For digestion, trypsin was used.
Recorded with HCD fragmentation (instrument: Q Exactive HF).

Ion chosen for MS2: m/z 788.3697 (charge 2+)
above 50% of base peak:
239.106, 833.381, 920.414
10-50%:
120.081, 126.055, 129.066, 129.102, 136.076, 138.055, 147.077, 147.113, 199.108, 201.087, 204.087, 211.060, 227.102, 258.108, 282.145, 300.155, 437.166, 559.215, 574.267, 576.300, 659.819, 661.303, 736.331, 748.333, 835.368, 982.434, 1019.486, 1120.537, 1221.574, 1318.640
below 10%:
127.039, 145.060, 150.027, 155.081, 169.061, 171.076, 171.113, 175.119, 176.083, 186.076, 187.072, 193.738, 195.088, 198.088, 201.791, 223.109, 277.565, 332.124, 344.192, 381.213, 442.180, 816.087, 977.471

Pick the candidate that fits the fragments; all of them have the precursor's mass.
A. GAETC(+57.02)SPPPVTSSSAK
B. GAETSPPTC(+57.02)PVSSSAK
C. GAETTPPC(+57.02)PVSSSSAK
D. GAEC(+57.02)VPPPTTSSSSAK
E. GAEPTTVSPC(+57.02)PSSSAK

GAEPTTVSPC(+57.02)PSSSAK, choice E.

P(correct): 99%
Fragment assignments:
b2+: 129.066
y1-H2O+: 129.102
y1+: 147.113
PT-CO internal: 171.113
PT internal: 199.108
AE internal: 201.087
EP internal: 227.102
b3+: 258.108
PTT-H2O internal: 282.145
PTT internal: 300.155
y6+: 576.300
y13++: 659.819
y7+: 736.331
y8+: 833.381
y9+: 920.414
b10-H2O+: 982.434
y10+: 1019.486
y11+: 1120.537
y12+: 1221.574
y13+: 1318.640